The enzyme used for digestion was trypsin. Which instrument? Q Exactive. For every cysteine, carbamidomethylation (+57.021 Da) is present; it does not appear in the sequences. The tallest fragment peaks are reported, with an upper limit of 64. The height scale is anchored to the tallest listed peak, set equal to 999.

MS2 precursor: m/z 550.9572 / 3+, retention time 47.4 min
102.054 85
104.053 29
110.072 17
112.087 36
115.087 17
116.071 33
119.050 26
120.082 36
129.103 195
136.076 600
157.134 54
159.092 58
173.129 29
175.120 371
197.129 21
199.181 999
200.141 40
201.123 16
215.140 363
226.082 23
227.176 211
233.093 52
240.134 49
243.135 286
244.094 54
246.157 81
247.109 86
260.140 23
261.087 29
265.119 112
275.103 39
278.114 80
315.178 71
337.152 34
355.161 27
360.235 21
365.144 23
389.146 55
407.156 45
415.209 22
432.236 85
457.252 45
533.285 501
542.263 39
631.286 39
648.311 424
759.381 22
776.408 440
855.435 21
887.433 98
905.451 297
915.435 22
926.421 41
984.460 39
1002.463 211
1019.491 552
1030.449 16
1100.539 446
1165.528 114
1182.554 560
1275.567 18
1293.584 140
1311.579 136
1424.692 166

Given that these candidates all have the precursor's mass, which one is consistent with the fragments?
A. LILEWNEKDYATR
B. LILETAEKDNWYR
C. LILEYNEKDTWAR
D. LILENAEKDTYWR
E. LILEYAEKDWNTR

It's C: LILEYNEKDTWAR.

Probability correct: 99%
Assignments: 102.054 imm. E, 112.087 imm. R-NH3, 136.076 imm. Y, 159.092 imm. W, 175.120 y1, 199.181 a2, 215.140 internal LE-CO, 226.082 internal NE-H2O, 227.176 b2, 243.135 internal LE, 244.094 internal NE, 246.157 y2, 278.114 internal YN, 389.146 internal EYN-H2O, 407.156 internal EYN, 415.209 y3-NH3, 432.236 y3, 533.285 y4, 631.286 y5-NH3, 648.311 y5, 759.381 y6-NH3, 776.408 y6, 887.433 y7-H2O, 905.451 y7, 1002.463 y8-NH3, 1019.491 y8, 1165.528 y9-NH3, 1182.554 y9, 1293.584 y10-H2O, 1424.692 y11